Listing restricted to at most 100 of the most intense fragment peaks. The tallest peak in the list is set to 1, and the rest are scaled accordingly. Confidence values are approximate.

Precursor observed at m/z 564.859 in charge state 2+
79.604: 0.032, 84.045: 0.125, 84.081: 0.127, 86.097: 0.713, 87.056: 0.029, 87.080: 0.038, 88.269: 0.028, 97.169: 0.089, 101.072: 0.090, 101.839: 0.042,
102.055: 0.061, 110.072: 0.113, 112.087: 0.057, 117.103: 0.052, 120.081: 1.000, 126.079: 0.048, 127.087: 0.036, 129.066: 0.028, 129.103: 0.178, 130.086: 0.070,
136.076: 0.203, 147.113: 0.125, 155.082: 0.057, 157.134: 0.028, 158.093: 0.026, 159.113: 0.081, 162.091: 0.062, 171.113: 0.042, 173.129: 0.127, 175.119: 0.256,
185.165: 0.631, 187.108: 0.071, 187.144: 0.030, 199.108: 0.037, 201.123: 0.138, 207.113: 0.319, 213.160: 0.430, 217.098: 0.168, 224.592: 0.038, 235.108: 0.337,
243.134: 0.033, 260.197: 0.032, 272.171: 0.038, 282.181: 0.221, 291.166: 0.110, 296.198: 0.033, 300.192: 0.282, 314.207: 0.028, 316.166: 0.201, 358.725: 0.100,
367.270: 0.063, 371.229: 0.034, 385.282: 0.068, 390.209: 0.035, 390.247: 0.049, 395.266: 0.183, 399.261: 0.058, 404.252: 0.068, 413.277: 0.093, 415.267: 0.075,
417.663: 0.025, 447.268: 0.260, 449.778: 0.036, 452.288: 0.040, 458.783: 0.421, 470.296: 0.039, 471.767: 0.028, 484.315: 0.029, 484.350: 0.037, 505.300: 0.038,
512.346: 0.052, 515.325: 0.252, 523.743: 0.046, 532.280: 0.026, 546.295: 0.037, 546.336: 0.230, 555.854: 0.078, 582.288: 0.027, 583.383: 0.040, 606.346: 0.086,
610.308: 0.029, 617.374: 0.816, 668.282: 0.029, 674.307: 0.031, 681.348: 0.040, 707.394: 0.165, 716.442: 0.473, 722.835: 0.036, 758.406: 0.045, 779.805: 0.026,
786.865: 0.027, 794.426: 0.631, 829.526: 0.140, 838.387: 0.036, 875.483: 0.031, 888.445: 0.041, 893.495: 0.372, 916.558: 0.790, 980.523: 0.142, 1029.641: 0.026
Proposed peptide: VLSLVAVGSKR, probability 99%
Modified residues: none; Chemical formula: C50H93N15O14; Calculated monoisotopic mass: 1127.7026 Da; Intensity explained: 54%; Backbone bonds with an ion: 9 of 10; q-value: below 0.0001; Source protein: Phosphoribosylformylglycinamidine synthase (Pfas, P35421); Protein's organism: Drosophila melanogaster; Observed mass: 1127.703 Da
Annotation: 617.37 y6; 916.56 y9; 86.10 immonium L/I; 185.17 a2; 716.44 y7; 213.16 b2; 458.78 y9^2+; 300.19 b3; 447.27 y4; 175.12 y1; 515.33 y10^2+; 546.34 y5; 282.18 b3-H2O; 395.27 b4-H2O; 829.53 y8; 201.12 internal LS; 84.08 immonium K-NH3; 173.13 internal LS-CO; 358.73 y7^2+; 413.28 b4; 555.85 prec-H2O^2+; 415.27 y8^2+; 385.28 a4; 112.09 immonium R-NH3; 512.35 b5; 390.25 y3; 171.11 internal VA; 583.38 b6; 484.35 a5; 449.78 y9-H2O^2+; 371.23 internal SLVA; 296.20 internal LSL-H2O; 314.21 internal LSL; 158.09 y1-NH3; 1029.64 y10

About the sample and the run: Sample origin: Drosophila melanogaster. Recorded for this sample: strain: S2R+; material: cells; genotype: control knockdown (lacZ dsRNA). Digested with trypsin. Peptides were fragmented with HCD and the spectra were recorded on Q Exactive Plus.